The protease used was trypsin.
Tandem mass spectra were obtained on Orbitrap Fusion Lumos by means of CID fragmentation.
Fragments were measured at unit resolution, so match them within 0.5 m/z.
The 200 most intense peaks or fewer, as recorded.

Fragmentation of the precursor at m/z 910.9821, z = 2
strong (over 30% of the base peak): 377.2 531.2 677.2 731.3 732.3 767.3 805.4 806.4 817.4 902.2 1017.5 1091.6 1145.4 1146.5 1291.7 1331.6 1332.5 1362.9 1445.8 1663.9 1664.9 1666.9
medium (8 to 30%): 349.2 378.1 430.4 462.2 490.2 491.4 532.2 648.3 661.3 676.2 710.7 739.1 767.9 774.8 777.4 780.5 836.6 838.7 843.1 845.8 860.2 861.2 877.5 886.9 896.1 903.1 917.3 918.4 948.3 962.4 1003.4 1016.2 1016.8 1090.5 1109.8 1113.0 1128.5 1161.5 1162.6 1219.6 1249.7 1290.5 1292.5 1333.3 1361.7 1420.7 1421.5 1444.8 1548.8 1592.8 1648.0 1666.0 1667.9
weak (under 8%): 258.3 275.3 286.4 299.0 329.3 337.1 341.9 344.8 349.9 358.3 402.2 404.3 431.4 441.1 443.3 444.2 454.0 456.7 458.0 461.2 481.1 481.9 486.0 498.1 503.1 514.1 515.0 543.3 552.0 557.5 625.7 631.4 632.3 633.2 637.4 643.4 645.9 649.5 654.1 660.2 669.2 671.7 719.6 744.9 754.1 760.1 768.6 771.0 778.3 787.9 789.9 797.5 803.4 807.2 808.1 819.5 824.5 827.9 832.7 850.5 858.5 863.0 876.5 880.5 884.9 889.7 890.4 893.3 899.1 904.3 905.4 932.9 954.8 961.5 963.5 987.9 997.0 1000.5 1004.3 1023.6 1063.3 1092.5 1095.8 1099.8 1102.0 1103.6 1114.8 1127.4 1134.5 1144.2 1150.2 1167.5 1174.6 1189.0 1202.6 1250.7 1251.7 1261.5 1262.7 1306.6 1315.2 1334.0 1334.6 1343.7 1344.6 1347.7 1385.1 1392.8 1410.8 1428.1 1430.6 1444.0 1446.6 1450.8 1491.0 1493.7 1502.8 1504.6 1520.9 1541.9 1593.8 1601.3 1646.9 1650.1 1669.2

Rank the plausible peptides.
[TMT6plex]-FLWEVGEAEAWVR [99%]

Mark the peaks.
349.2 -> a1, 377.2 -> b1, 378.1 -> b1 isotope, 462.2 -> a2, 490.2 -> b2, 531.2 -> y4, 648.3 -> a3, 660.2 -> y5, 676.2 -> b3, 731.3 -> y6, 777.4 -> a4, 805.4 -> b4, 860.2 -> y7, 902.2 -> p-H2O^2+, 917.3 -> y8, 961.5 -> b6, 1016.2 -> y9, 1090.5 -> b7, 1127.4 -> y10-H2O, 1128.5 -> y10-NH3, 1145.4 -> y10, 1161.5 -> b8, 1290.5 -> b9, 1331.6 -> y11, 1343.7 -> b10-H2O, 1361.7 -> b10, 1444.8 -> y12, 1646.9 -> b12